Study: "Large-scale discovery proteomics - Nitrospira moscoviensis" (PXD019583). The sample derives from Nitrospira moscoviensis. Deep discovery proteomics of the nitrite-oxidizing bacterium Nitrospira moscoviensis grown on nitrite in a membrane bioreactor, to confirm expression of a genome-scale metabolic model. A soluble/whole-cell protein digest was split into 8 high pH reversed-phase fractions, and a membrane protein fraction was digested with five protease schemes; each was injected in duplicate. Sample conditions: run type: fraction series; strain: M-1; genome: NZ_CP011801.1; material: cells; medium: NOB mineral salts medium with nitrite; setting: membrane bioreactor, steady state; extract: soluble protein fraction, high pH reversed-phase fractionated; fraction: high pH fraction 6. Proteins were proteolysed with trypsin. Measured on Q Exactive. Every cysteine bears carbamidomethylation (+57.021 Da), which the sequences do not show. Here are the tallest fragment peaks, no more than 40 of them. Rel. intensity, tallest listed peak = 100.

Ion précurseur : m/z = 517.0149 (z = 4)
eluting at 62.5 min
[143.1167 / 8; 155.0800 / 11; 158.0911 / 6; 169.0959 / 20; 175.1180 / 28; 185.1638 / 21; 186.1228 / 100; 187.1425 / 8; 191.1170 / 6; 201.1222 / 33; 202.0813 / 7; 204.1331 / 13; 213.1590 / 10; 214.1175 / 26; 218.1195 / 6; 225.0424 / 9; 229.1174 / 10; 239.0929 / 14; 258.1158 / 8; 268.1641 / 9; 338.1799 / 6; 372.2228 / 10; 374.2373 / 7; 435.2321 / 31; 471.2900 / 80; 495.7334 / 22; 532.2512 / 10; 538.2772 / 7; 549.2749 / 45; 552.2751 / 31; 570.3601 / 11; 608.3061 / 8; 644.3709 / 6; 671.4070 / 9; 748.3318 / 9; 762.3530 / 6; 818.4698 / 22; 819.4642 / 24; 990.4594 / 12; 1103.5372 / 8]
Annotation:
m/z 175.1180: y1 +R
m/z 338.1799: y2 +Y
m/z 435.2321: y3 +P
m/z 218.1195: y3(2+)
m/z 549.2749: y4 +N
m/z 229.1174: b2 +DL
m/z 748.3318: b7
m/z 990.4594: b9 +IE
m/z 495.7334: b9(2+)
m/z 1103.5372: b10 +L
m/z 552.2751: b10(2+)
m/z 158.0911: y1-NH3
m/z 532.2512: y4-NH3
m/z 201.1222: a2
Proposed sequence: DLSASHHIELVNSLNPYR
ID confidence: fairly confident
PTMs: none | Precursor error: -4.0 ppm | Matched intensity: 36% | Backbone bonds with an ion: 8 of 17 | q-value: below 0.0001 | Protein: Threonine synthase (thrC, A0A0K2GIS5) | Position in protein: 145-162 | Organism: Nitrospira moscoviensis | Observed mass: 2064.030 Da
Another precursor seems to contribute: NVFTVPGIGK [z=2] - y2 204.1331, b2 214.1175, y4 374.2373, y5 471.2900, y6 570.3601, y7 671.4070, y8 818.4698